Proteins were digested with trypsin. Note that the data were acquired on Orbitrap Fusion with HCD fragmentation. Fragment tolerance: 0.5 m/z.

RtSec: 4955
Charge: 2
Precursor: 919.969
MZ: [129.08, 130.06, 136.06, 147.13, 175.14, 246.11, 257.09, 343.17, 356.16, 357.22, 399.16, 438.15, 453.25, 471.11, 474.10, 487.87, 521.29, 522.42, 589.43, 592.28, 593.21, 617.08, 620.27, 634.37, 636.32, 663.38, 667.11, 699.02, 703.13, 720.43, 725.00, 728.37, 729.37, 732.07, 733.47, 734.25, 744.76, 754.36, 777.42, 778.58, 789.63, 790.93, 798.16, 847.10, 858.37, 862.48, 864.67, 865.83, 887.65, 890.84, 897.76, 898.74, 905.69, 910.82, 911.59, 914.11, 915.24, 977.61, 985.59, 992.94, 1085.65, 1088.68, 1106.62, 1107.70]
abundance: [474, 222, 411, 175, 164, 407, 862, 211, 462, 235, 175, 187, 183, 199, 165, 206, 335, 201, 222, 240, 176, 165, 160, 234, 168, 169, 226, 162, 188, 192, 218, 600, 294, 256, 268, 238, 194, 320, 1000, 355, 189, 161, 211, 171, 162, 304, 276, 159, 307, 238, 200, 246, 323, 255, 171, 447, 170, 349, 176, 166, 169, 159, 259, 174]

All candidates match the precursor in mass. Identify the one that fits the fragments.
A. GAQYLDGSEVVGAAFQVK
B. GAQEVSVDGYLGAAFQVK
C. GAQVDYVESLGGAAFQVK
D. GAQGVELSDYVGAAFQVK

Answer: C
The counts of b and y ions that match are 8 for A, 9 for B, 17 for C and 9 for D.

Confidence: confident, 99%
Ion assignments: 147.13 y1 +K; 246.11 y2 +V; 521.29 y4 +FQ; 592.28 y5 +A; 663.38 y6 +A; 720.43 y7 +G; 777.42 y8 +G; 977.61 y10 +SL; 1106.62 y11 +E; 129.08 b2 +GA; 257.09 b3 +Q; 356.16 b4 +V; 471.11 b5 +D; 634.37 b6 +Y; 733.47 b7 +V; 862.48 b8 +E; 453.25 b5-18; 910.82 p-18^2+; 136.06 Imm-Y; 778.58 y8 iso1; 1107.70 y11 iso1